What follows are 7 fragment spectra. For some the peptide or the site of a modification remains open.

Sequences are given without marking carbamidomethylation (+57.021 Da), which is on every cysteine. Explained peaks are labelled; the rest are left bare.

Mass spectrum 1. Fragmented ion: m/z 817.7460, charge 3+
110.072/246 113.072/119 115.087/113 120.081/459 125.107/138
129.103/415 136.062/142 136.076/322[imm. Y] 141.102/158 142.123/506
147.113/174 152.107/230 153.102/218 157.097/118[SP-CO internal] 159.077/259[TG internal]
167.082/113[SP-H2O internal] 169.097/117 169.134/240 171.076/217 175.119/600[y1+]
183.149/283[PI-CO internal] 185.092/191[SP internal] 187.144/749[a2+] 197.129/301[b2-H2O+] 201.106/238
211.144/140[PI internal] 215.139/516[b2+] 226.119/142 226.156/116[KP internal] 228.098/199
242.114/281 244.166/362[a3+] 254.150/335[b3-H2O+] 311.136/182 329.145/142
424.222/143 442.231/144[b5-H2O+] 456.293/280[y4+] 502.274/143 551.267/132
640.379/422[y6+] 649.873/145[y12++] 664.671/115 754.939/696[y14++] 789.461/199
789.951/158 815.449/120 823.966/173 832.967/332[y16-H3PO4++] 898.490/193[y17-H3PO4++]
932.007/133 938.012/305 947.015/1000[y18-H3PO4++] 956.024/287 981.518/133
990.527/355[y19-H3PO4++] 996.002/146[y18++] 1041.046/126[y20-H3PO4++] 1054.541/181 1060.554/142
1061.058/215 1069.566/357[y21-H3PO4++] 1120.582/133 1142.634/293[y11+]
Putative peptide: LTGTSPMSS[Phospho]PIRPGYGKPSPLAR at M+1 (prob. 0.95)
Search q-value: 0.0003
Organism: Neurospora crassa
Precursor neutral mass: 2450.216 Da (M+1 peak)

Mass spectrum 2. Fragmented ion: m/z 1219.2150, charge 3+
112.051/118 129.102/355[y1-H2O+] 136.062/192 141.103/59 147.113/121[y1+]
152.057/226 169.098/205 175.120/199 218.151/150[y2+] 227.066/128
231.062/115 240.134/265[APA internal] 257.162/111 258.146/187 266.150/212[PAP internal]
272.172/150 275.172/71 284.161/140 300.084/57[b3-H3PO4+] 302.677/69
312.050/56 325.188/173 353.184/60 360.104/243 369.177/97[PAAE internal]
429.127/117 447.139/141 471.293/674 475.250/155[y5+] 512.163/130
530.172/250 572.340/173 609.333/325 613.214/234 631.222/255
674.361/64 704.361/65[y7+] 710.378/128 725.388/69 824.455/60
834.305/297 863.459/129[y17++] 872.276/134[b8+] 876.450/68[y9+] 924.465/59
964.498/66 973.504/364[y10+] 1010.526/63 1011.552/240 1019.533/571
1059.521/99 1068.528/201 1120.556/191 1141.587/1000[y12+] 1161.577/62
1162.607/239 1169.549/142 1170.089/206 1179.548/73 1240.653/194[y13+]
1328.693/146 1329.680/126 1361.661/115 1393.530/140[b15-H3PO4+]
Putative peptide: S[Phospho]DDSTTNAPAAAAAS[Phospho]PTPAAEKEVVPAPATTQAGEAK at M+2 (prob. 0.45); else SDDS[Phospho]TTNAPAAAAAS[Phospho]PTPAAEKEVVPAPATTQAGEAK at M+2 (prob. 0.10); else S[Phospho]DDSTTNAPAAAAASPT[Phospho]PAAEKEVVPAPATTQAGEAK at M+2 (prob. 0.10); else SDDSTT[Phospho]NAPAAAAAS[Phospho]PTPAAEKEVVPAPATTQAGEAK at M+2 (prob. 0.10)
Same sequence; the site is what is uncertain.
Precursor neutral mass: 3654.623 Da (M+2 peak)

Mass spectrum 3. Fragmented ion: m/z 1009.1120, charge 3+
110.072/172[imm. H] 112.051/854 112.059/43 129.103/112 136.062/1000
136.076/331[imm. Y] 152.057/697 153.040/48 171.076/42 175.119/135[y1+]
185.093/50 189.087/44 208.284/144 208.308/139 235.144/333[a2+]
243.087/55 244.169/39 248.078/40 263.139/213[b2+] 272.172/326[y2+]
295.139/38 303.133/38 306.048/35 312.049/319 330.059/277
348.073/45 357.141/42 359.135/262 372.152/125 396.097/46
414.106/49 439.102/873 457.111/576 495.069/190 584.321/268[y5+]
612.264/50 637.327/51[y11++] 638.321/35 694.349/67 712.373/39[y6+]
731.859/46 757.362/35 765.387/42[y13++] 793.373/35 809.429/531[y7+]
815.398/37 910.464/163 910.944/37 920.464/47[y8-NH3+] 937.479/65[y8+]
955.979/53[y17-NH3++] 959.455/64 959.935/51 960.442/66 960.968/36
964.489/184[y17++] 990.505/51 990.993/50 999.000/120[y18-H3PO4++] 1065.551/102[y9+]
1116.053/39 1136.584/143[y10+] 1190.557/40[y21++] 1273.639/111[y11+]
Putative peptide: YVTS[Phospho]NSPTS[Phospho]PTTVQQHAQQPQPSQPR at M+1 (prob. 0.35); else YVT[Phospho]SNSPTS[Phospho]PTTVQQHAQQPQPSQPR at M+1 (prob. 0.30); else YVTSNS[Phospho]PTS[Phospho]PTTVQQHAQQPQPSQPR at M+1 (prob. 0.20)
Same sequence; the site is what is uncertain.
Organism: Neurospora crassa
Precursor neutral mass: 3024.314 Da (M+1 peak)

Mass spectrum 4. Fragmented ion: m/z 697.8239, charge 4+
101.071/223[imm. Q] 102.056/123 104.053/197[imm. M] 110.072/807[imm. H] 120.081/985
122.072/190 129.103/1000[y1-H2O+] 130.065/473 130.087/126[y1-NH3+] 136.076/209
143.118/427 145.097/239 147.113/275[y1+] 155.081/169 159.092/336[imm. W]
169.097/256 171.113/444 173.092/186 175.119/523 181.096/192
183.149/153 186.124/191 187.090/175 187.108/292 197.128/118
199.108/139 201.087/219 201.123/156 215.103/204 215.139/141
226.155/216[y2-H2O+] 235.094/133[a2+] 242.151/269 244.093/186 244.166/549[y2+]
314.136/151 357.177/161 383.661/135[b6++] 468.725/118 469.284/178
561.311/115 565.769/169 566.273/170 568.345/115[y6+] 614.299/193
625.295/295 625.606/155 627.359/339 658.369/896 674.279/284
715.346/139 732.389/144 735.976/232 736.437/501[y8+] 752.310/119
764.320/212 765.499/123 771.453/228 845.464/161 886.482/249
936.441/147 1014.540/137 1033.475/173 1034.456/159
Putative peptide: MMHQHTLSNASSSWS[Phospho]TGKPAVGPAPK at M+1 (prob. 0.15); else MMHQHTLSNASSS[Phospho]WSTGKPAVGPAPK at M+1 (prob. 0.10); else MMHQHTLSNASSSWST[Phospho]GKPAVGPAPK at M+1 (prob. 0.10); else MMHQHTLSNAS[Phospho]SSWSTGKPAVGPAPK at M+1 (prob. 0.10)
Same sequence; the site is what is uncertain.
Precursor neutral mass: 2787.266 Da (M+1 peak)

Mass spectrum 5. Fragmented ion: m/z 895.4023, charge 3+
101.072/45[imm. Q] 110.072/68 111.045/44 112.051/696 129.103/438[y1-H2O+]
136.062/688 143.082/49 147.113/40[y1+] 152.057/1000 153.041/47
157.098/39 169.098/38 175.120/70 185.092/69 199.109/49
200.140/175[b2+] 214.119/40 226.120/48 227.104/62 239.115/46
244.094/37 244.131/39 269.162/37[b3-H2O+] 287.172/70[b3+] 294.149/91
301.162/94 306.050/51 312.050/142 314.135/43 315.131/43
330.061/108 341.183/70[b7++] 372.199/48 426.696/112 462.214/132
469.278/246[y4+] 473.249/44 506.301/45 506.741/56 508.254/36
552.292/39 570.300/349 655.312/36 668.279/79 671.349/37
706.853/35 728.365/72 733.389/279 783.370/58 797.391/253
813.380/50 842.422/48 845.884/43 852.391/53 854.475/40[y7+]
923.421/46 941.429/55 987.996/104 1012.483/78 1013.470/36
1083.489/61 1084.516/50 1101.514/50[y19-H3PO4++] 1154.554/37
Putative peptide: AKSPEPAES[Phospho]AS[Phospho]EDELKEQKPPQK at M+1 (prob. 0.70); else AKS[Phospho]PEPAESAS[Phospho]EDELKEQKPPQK at M+1 (prob. 0.05); else AKS[Phospho]PEPAES[Phospho]ASEDELKEQKPPQK at M+1 (prob. 0.05)
Same sequence; the site is what is uncertain.
Precursor neutral mass: 2683.185 Da (M+1 peak)

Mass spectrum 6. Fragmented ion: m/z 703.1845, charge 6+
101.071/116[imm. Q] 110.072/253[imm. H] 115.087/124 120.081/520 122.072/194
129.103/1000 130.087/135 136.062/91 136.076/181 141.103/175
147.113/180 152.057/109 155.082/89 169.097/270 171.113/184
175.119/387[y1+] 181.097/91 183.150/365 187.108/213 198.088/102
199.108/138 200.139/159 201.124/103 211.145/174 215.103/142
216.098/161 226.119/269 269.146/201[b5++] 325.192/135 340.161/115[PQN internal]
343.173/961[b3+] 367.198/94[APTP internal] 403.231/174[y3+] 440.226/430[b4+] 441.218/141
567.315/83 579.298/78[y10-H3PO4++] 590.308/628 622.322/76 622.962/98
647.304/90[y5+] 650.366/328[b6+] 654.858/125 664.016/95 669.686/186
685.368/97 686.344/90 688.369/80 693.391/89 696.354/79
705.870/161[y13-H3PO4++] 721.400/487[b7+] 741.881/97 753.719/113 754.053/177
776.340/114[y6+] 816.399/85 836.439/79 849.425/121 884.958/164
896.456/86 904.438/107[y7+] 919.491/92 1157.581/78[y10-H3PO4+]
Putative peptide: RADPPIAPTPQNTPLNTAPISSHAQQPGVAS[Phospho]IKEEDLDR at M+2 (prob. 0.60); else RADPPIAPTPQN[Deamidated]TPLNTAPISSHAQQPGVAS[Phospho]IKEEDLDR at M+1 (prob. 0.10); else RADPPIAPTPQNTPLN[Deamidated]TAPISSHAQQPGVAS[Phospho]IKEEDLDR at M+1 (prob. 0.10)
Either deamidation, or the instrument picked a heavier isotope.
Precursor neutral mass: 4213.063 Da (M+2 peak)

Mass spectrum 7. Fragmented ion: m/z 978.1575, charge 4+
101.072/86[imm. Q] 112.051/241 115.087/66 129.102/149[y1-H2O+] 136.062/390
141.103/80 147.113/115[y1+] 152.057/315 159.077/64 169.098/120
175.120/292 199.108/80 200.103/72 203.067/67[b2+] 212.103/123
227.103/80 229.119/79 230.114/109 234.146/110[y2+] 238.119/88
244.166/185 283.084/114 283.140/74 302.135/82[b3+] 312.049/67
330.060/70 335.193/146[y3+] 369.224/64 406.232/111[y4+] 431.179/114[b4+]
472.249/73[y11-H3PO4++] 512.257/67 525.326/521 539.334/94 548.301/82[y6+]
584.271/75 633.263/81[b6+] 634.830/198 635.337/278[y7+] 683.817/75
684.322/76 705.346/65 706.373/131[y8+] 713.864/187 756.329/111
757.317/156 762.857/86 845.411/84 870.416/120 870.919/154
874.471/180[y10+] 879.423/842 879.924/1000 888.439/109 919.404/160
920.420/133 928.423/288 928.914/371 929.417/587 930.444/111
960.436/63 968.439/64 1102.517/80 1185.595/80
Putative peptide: SDVEMADASAAQT[Phospho]PAPESAAQTQQTDDAS[Phospho]PAASAAATSK at M+1 (prob. 0.45); else SDVEMADAS[Phospho]AAQTPAPESAAQTQQTDDAS[Phospho]PAASAAATSK at M+1 (prob. 0.35)
Same sequence; the site is what is uncertain.
Precursor neutral mass: 3908.601 Da (M+1 peak)

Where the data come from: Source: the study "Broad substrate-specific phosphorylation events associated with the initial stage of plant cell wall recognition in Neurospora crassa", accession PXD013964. The sample under study is from Neurospora crassa. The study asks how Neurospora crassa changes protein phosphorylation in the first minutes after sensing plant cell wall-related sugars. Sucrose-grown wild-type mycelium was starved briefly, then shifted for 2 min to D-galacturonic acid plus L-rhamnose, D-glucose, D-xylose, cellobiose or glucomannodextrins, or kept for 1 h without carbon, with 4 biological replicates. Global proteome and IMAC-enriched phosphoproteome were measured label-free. Experimental condition: strain: FGSC 2489; genotype: wild type; medium: Vogel's salts, pre-grown on 2% sucrose; treatment: D-glucose; dose: 2 mM; time: 2 minute; extract: IMAC phosphopeptide enrichment. Digest: trypsin. Tandem mass spectra were obtained on Q Exactive.